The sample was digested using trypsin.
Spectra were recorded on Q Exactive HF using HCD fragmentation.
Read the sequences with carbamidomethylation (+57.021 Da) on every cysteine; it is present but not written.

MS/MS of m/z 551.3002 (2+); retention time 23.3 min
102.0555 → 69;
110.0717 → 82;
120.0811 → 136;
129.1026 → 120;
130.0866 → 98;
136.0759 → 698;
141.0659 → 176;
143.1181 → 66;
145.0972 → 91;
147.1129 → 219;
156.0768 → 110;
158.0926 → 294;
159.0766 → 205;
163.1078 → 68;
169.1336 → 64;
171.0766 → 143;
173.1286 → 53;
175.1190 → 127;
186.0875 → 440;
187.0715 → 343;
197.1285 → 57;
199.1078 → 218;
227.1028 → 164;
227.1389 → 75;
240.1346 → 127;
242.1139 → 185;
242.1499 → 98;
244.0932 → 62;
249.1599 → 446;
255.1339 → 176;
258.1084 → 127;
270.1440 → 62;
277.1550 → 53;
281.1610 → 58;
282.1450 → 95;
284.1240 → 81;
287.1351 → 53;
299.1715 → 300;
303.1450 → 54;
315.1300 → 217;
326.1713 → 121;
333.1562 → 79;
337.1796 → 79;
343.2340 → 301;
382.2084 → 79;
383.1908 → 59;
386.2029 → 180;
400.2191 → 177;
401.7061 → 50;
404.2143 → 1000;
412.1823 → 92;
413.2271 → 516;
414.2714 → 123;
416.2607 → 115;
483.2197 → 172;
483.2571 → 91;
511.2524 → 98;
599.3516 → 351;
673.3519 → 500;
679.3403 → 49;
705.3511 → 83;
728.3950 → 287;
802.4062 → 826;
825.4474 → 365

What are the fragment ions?
147.1129 y1; 343.2340 y3; 414.2714 y4; 599.3516 y6; 728.3950 y7; 825.4474 y8; 413.2271 y8^2; 277.1550 b2; 129.1026 y1-H2O; 130.0866 y1-NH3; 249.1599 a2; 284.1240 int(PEG); 315.1300 int(EGQ); 412.1823 int(PEGQ); 483.2197 int(PEGQA); 102.0555 imm(E); 136.0759 imm(Y)

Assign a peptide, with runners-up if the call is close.
  LYPEGQAPVK (confidence 99%)